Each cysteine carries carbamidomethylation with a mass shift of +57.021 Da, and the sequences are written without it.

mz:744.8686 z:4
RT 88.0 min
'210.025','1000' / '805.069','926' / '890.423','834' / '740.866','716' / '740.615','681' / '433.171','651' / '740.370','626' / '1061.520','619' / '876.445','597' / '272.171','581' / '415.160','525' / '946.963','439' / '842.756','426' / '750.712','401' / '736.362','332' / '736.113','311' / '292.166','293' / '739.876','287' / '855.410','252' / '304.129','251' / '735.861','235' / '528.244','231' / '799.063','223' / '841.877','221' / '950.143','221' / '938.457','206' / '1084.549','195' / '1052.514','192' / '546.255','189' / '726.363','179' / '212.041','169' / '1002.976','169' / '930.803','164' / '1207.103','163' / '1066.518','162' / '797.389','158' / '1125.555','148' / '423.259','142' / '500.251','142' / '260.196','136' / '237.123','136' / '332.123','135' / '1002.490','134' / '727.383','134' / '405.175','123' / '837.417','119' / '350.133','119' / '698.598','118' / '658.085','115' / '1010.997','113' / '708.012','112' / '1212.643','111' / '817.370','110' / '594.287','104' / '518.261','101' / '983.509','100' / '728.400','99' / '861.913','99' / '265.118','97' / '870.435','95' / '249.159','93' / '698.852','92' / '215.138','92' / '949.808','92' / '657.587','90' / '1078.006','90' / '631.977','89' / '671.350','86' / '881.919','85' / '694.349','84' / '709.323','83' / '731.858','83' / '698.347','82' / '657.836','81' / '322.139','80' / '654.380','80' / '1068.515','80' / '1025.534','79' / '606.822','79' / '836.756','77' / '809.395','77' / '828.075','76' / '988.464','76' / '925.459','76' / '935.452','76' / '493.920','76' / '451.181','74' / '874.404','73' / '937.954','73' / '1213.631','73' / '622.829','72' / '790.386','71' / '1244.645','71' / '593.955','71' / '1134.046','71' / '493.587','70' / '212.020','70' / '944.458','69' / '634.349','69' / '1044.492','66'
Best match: EGYTIYKTQLGEDHEKTKESSEYLK
Estimated confidence: 99%
Modified residues: none | Elemental formula: C131H202N32O47 | Precursor mass error: +1.8 ppm | Matched intensity: 66% | Neutral mass: 2975.445 Da
Annotation: y2 = 260.196, y3 = 423.259, y6 = 726.363, y8 = 983.509, y10 = 1212.643, y10(2+) = 606.822, y11(2+) = 671.350, y12(2+) = 739.876, y12(3+) = 493.587, y13(2+) = 797.389, y14(2+) = 861.913, y15(2+) = 890.423, y15(3+) = 593.955, y17(2+) = 1010.997, y19(2+) = 1125.555, y19(3+) = 750.712, y20(2+) = 1207.103, y20(3+) = 805.069, y21(3+) = 842.756, y22(3+) = 876.445, y22(4+) = 657.587, y23(3+) = 930.803, y23(4+) = 698.347, y24(3+) = 949.808, b3 = 350.133, b4 = 451.181, b7 = 855.410, b9 = 1084.549, b16(2+) = 946.963, b18(2+) = 1061.520, b18(3+) = 708.012, y15-17(2+) = 881.919, y17-17(2+) = 1002.490, b3-18 = 332.123, b4-18 = 433.171, b5-18 = 546.255, b6-18 = 709.323, b7-18 = 837.417, b8-18 = 938.457, b9-18 = 1066.518, b14-18(2+) = 809.395, b15-17(2+) = 874.404, b16-18(2+) = 937.954, b17-18(2+) = 988.464, b18-18(2+) = 1052.514, a3 = 322.139, prec-18(4+) = 740.370, prec-17(4+) = 740.615, TI internal = 215.138, YT-28 internal = 237.123, YT internal = 265.118, YK internal = 292.166, y12(3+) isotope = 493.920, y15(3+) isotope = 594.287, y22(4+) isotope = 657.836, y22(4+) 2nd isotope = 658.085, y23(4+) isotope = 698.598, y23(4+) 2nd isotope = 698.852, prec-17(4+) isotope = 740.866, y24(3+) isotope = 950.143

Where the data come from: The study covers Homo sapiens and Mus musculus. The proteins were cleaved with trypsin. Instrument | Q Exactive.